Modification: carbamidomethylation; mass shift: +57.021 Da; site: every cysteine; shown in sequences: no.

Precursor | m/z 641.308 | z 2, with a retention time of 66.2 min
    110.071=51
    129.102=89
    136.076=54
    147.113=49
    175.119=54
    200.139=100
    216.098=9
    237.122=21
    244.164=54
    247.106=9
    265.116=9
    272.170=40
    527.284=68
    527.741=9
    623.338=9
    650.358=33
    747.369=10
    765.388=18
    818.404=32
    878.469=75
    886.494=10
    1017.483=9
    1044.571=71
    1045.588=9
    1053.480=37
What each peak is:
y1-H2O 129.10
Imm-Y 136.08
y1 147.11
a2 237.12
y2 244.16
b2-H2O 247.11
b2 265.12
y5 527.28
y7 747.37
y8 818.40
y10 1017.48
Plausible peptides: {"YTAQAGYPGEPK": "secure"}
Modified residues: none
Elemental formula: C58H84N14O19
Calculated mass: 1280.6037 Da
Share of listed intensity explained: 43%

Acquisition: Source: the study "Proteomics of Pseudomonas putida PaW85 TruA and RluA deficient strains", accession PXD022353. The sample was prepared from Pseudomonas putida KT2440. Recorded for this sample: strain: PaW85 (KT2440 isogenic); material: whole cells; genotype: rluA deletion; medium: M9 glucose + casamino acids; time: mid-log phase. Digest: trypsin. MS/MS acquired on LTQ Orbitrap XL.